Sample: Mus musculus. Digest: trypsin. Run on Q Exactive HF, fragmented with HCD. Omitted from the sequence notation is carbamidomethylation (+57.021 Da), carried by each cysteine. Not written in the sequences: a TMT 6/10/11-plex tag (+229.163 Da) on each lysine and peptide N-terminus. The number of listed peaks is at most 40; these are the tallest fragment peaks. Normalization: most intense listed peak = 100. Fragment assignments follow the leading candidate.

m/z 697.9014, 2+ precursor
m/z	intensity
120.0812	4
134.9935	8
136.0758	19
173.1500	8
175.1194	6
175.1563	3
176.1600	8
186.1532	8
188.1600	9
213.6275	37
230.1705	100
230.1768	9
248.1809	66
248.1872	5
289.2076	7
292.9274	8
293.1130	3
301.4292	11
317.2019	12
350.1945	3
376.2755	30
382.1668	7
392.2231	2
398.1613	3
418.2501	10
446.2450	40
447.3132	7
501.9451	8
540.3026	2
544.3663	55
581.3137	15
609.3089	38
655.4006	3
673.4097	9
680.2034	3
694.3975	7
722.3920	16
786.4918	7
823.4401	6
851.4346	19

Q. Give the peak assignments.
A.
m/z 376.2755: y1
m/z 447.3132: y2
m/z 544.3663: y3
m/z 673.4097: y4
m/z 786.4918: y5
m/z 317.2019: b1
m/z 446.2450: b2
m/z 609.3089: b3
m/z 722.3920: b4
m/z 851.4346: b5
m/z 655.4006: y4-H2O
m/z 289.2076: a1
m/z 418.2501: a2
m/z 581.3137: a3
m/z 694.3975: a4
m/z 823.4401: a5
m/z 293.1130: internal EY
m/z 136.0758: imm(Y)
m/z 230.1705: cleaved tag

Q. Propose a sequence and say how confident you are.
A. SEYIEPAK, probability 99%

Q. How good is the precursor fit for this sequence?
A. The computed m/z is 697.9002; the error is therefore +1.7 ppm.